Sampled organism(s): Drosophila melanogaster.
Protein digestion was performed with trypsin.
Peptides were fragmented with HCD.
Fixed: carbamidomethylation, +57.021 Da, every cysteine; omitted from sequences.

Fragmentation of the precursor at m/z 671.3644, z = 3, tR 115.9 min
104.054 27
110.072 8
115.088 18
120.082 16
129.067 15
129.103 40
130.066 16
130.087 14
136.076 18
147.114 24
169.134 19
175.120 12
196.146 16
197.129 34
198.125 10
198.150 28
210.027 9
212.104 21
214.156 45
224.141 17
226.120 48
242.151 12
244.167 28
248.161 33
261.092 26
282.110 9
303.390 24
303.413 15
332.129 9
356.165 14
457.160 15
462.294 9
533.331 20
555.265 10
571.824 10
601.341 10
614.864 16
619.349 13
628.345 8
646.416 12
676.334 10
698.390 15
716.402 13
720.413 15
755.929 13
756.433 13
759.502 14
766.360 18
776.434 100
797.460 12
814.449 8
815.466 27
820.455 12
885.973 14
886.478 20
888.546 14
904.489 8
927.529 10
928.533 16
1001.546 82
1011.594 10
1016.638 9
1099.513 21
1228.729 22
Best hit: QIMEAPNPDKELLATITK
Match confidence: almost certain, 99%
Runners-up: n/a
Modifications: none; Calculated mass: 2011.0660 Da; Cleavages seen: 13 of 17; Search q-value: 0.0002; Precursor neutral mass: 2011.071 Da; Stretches of unproven order: Q1-I2, P6-N7, P8-D9, T15-I16
Annotated peaks:
214.16: a_2
129.10: y_1-H2O
248.16: y_2
104.05: Imm-M
147.11: y_1
1228.73: y_11
886.48: y_16++ 13C
533.33: y_5
766.36: b_7-H2O
224.14: b_2-H2O
614.86: y_11++
720.41: y_13++
356.17: b_3-NH3
759.50: y_7
888.55: y_8
885.97: y_16++
130.09: y_1-NH3
756.43: y_14++ 13C
755.93: y_14++
242.15: b_2
820.46: y_15++
646.42: y_6
555.27: b_5-H2O
332.13: internal-MEA
462.29: y_4
1016.64: y_9